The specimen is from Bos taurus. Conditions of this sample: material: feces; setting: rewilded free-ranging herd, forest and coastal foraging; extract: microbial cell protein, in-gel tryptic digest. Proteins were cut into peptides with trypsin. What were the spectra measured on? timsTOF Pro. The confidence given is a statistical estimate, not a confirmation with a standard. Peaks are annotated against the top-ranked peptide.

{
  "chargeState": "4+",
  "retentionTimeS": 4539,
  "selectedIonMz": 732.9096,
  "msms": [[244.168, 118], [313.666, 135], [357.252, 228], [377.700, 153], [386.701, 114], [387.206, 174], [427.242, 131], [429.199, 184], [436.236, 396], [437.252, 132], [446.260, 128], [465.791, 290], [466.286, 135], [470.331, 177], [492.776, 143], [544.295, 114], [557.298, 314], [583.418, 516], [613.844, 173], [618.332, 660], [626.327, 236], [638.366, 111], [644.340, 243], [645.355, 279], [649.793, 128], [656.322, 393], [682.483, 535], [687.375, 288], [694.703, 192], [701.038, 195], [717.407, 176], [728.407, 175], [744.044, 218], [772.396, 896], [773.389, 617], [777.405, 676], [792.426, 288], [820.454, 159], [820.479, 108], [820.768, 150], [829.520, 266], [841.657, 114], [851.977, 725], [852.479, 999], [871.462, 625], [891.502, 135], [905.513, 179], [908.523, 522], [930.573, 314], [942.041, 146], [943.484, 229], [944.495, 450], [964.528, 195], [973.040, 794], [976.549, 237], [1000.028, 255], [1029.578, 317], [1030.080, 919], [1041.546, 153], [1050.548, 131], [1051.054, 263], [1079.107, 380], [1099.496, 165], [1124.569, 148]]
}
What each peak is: {"y(2)+ +PK": 244.168, "y(3)+ +L": 357.252, "y(4)+ +I": 470.331, "y(5)+ +L": 583.418, "y(6)+ +V": 682.483, "y(7)+ +M[Oxidation]": 829.520, "y(8)+ +T": 930.573, "y(8)++": 465.791, "y(15)++": 851.977, "y(16)++ +L": 908.523, "y(17)++ +E": 973.040, "y(18)++ +L": 1029.578, "y(19)++ +V": 1079.107, "b(6)+": 644.340, "b(7)+ +Q": 772.396, "b(7)++": 386.701, "b(8)+ +V": 871.462, "b(8)++": 436.236, "b(9)++ +L": 492.776, "b(10)++ +E": 557.298, "b(11)++ +L": 613.844, "b(17)++": 943.484, "b(18)++ +I": 1000.028, "b(19)++ +T": 1050.548, "y(17)-NH3++": 964.528, "b(6)-H2O+": 626.327, "b(6)-H2O++": 313.666, "b(7)-H2O++": 377.700, "b(19)-H2O++": 1041.546, "prec-H2O++++": 728.407, "y(15)++ isotope": 852.479, "b(19)++ isotope": 1051.054}
Best match: RVAESTQVLELPFKGDDITM[Oxidation]VLILPK, probability 99%
PTMs: oxidation on M20 | Molecular formula: C132H222N32O40S | Calculated mass: 2927.6042 Da | Matched intensity: 58% | Bonds covered: 14 of 25 | Species: Bos taurus | Residues whose order the peaks leave open: R1-T6, P12-D17, P25-K26